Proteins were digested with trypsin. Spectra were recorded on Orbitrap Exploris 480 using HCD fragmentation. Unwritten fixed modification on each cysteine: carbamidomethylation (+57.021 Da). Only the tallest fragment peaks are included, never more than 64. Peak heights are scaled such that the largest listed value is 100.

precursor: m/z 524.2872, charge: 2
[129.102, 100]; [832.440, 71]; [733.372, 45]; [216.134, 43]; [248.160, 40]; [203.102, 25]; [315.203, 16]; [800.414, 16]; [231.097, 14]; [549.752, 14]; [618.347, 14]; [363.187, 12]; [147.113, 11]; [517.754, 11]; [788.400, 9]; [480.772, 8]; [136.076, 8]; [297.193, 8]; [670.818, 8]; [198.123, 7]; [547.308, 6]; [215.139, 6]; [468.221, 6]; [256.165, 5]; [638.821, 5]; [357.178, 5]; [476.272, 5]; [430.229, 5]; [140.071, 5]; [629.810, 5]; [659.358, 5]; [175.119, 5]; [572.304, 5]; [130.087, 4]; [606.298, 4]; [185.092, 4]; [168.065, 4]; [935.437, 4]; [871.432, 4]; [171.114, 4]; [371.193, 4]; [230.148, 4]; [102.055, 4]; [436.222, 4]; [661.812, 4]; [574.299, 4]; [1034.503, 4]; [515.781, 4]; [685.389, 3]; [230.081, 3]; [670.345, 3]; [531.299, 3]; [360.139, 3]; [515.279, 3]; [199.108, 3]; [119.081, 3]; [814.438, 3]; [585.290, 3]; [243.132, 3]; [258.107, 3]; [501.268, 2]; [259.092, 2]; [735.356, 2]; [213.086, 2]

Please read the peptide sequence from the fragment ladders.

The precursor ion (m/z 524.2872, charge 2+) has a neutral mass of 1046.560 Da.

y ladder (C-terminus first), start = water + proton (19.018):
y1 147.113: +128.095 = K
y2 248.160: +101.047 = T
y3 363.187: +115.027 = D
y4 476.272: +113.085 = L/I
y5 547.308: +71.036 = A
y6 618.347: +71.039 = A
y7 733.372: +115.025 = D
y8 832.440: +99.068 = V
Last y -> MH+ (whole peptide): 215.13 = possibly K + S

For the b series, read from the N-terminus and start from a proton (1.007):
b2 216.134: +215.127 = possibly K + S
b3 315.203: +99.069 = V
b4 430.229: +115.026 = D
b5 501.268: +71.039 = A
b6 572.304: +71.036 = A
b7 685.389: +113.085 = L/I
b8 800.414: +115.025 = D
Remaining mass between the last b ion and MH+ - H2O: 229.14 = possibly K + T

That gives <215.127>VDAALDTK; these steps do not settle the rest. I and L are not distinguished.

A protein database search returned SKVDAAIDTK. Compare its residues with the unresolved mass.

215.127 = SK (calculated 215.127)
Total: 1046.561 Da calculated, 1046.560 Da from the precursor.

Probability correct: 0.99
Identified fragments:
147.113 → y1
248.160 → y2
363.187 → y3
476.272 → y4
547.308 → y5
618.347 → y6
733.372 → y7
832.440 → y8
480.772 → y9^2+
216.134 → b2
315.203 → b3
430.229 → b4
501.268 → b5
572.304 → b6
685.389 → b7
800.414 → b8
129.102 → y1-H2O
130.087 → y1-NH3
230.148 → y2-H2O
814.438 → y8-H2O
198.123 → b2-H2O
199.108 → b2-NH3
297.193 → b3-H2O
515.279 → precursor-H2O^2+
256.165 → AAI internal
258.107 → DAA internal
357.178 → VDAA internal
371.193 → DAAI internal
515.781 → precursor-H2O^2+ 13C
Likely co-fragmented peptide: TEEIYM[Oxidation]EQNNKR, 3+, precursor 524.24. Ions: y1 175.119, b2 231.097, b3 360.139, y4 531.299, y5 659.358, y6 788.400, y7 935.437